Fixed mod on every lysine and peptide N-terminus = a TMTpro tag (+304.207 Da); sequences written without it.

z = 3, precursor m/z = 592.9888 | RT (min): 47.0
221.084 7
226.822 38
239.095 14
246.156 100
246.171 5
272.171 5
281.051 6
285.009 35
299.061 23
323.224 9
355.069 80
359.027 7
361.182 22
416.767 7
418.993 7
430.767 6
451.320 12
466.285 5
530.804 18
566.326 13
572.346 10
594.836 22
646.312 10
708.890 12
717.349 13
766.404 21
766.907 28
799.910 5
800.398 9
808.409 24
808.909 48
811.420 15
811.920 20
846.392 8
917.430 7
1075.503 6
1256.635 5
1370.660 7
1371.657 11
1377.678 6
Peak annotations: 246.156 = y2; 361.182 = y3; 646.312 = y6; 717.349 = y7; 846.392 = y8; 917.430 = y9; 1075.503 = y11; 430.767 = b5²⁺; 466.285 = b6²⁺; 530.804 = b7²⁺; 566.326 = b8²⁺; 594.836 = b9²⁺; 708.890 = b11²⁺; 766.404 = b12²⁺; 572.346 = b2-NH3; 766.907 = b12²⁺ isotope
Call: RQLSAAEAGLDDAR [99%]
Molecular formula: C67[13C]7H126N22[15N]2O26
Theoretical neutral mass: 1775.9451 Da
Precursor mass error: -0.3 ppm
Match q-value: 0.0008
Organism: Bdellovibrio bacteriovorus

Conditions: Protease used: trypsin. Instrument of acquisition: Orbitrap Fusion Lumos.